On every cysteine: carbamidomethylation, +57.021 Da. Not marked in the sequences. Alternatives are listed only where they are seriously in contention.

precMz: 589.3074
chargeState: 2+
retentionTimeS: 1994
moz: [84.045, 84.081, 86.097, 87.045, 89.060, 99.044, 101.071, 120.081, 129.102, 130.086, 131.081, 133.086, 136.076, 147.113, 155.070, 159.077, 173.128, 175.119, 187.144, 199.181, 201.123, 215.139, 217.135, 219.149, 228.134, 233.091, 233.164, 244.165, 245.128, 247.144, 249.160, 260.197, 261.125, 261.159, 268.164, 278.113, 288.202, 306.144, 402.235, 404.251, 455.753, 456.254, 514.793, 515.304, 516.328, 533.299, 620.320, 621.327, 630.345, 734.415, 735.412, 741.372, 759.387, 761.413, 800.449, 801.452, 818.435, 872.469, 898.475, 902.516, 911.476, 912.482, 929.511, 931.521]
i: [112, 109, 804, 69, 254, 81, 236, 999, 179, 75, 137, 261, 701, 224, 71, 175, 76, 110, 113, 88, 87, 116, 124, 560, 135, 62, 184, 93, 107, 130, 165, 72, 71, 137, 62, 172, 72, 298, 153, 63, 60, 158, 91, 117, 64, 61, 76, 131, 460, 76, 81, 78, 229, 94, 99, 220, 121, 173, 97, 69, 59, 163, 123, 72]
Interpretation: SAFLEPEGLSK
How sure: 98%
PTMs: none
Formula: C53H84N12O18
Calculated monoisotopic mass: 1176.6027 Da
Share of listed intensity explained: 39%
Bond coverage: 7 of 10
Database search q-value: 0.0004
Protein match: Germinal-center associated nuclear protein (MCM3AP, O60318)
Species: Homo sapiens
Observed mass: 1176.600 Da
Residues the ladder does not order: S1-A2, G8-S10
Interpreted peaks: imm. E-H2O (84.045); imm. K-NH3 (84.081); imm. L/I (86.097); imm. F (120.081); y1-H2O (129.102); y1-NH3 (130.086); a2 (131.081); y1 (147.113); b2 (159.077); b3 (306.144); y4 (404.251); y5 (533.299); y6 (630.345); y7-H2O (741.372); y7 (759.387); y8 (872.469)

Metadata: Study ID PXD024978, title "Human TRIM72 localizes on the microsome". The sample was prepared from Homo sapiens. The study asks which vesicles human TRIM72 binds when it is overexpressed in cells. Strep-tagged human TRIM72 was expressed in HEK293T cells and affinity purified, and the microvesicle-containing size exclusion fraction was profiled by proteomics, followed by gene ontology analysis. There is one run and no group comparison. Streptactin affinity purification of 2xStrep-TRIM72 from HEK293T, Superose 6 SEC; microvesicle fraction lysed in SDS, FASP trypsin digest; nano-LC C18 Q Exactive top10 DDA; SEQUEST search of human UniProt. Peptides were produced with trypsin as the protease. Instrument used: Q Exactive. Fragmentation used: HCD.